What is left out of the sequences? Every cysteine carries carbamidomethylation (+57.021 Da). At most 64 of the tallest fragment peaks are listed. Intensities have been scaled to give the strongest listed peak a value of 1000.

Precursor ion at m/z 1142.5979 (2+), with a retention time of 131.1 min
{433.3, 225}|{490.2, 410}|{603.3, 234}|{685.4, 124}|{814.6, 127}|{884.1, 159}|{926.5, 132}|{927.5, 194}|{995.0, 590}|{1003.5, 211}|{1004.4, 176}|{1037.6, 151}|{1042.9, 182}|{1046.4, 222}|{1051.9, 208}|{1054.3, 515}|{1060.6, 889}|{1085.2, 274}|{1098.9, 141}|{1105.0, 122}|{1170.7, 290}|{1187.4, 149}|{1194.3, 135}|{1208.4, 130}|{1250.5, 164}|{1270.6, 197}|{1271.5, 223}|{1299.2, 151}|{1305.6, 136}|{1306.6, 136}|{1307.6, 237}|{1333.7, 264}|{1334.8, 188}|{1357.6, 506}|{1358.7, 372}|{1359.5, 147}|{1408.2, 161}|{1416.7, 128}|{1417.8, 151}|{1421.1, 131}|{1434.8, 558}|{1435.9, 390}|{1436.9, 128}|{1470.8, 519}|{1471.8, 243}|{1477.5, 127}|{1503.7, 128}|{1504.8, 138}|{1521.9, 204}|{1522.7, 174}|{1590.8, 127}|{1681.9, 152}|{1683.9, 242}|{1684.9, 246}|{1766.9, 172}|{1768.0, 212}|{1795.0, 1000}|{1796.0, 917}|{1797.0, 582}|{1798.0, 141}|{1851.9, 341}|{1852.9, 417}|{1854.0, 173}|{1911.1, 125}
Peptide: DMKLLNVLSRYTSCIGPGLF - 99%
Mods: only the fixed ones | Molecular formula: C102H166N26O29S2 | Calculated mass: 2283.1755 Da | Precursor error: +2.5 ppm | Explained intensity: 62% | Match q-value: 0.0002 | Order not fixed by the main ion series: M2-L4, N6-V7, P17-G18, L19-F20
Identified fragments:
* 433.3 = y4+
* 490.2 = y5+
* 603.3 = y6+
* 814.6 = b7+
* 926.5 = b16++
* 927.5 = b8+
* 1003.5 = b18++
* 1085.2 = y19++
* 1170.7 = b10+
* 1270.6 = y11+
* 1333.7 = b11+
* 1334.8 = b11+ 13C
* 1357.6 = y12+
* 1358.7 = y12+ 13C
* 1416.7 = b12-H2O+
* 1417.8 = b12-NH3+
* 1434.8 = b12+
* 1435.9 = b12+ 13C
* 1470.8 = y13+
* 1471.8 = y13+ 13C
* 1503.7 = b13-H2O+
* 1504.8 = b13-NH3+
* 1521.9 = b13+
* 1522.7 = b13+ 13C
* 1681.9 = b14+
* 1683.9 = y15+
* 1684.9 = y15+ 13C
* 1795.0 = b15+
* 1796.0 = b15+ 13C
* 1797.0 = y16+
* 1798.0 = y16+ 13C
* 1851.9 = b16+
* 1852.9 = b16+ 13C

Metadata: Taxon: Schizosaccharomyces pombe OY26. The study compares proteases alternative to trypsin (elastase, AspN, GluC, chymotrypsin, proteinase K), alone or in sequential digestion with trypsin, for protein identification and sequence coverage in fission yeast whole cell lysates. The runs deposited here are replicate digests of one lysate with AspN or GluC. The sample: strain: oy26; material: whole cell lysate; extract: in-gel digest with AspN. Digested with Asp-N. Instrument used: LTQ Orbitrap Elite. Fragmentation used: CID. Fragments were measured at unit resolution, so match them within 0.5 m/z.